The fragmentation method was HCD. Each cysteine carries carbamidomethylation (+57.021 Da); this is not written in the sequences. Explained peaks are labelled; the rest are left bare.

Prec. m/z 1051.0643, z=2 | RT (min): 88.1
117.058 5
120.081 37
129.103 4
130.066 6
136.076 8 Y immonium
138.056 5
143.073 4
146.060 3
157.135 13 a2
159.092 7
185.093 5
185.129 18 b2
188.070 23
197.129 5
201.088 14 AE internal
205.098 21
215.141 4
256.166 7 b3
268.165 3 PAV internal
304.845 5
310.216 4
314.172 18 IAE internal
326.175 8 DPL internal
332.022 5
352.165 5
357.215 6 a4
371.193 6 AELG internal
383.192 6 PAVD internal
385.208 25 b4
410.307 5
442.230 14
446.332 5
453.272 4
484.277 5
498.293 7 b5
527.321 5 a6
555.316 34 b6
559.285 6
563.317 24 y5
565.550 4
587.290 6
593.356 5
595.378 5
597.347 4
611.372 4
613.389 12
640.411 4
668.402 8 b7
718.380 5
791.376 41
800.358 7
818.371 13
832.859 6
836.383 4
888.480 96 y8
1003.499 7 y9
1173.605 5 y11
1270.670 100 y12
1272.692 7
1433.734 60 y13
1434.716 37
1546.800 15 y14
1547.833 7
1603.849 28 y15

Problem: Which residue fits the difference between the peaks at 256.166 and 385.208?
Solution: They sit 129.042 apart, and that matches glutamate (E) (residue mass 129.043).

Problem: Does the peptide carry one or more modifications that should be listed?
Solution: No, none to report.

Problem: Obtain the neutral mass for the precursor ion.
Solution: Take the m/z, subtract 1.00728, multiply what remains by 2, and you get 2100.114 Da.

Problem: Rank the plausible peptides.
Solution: AIAELGIYPAVDPLDSTSRI
Reliability: 99%

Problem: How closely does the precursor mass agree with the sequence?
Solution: Taking 1051.0624 as the calculated m/z, the error equals +1.8 ppm.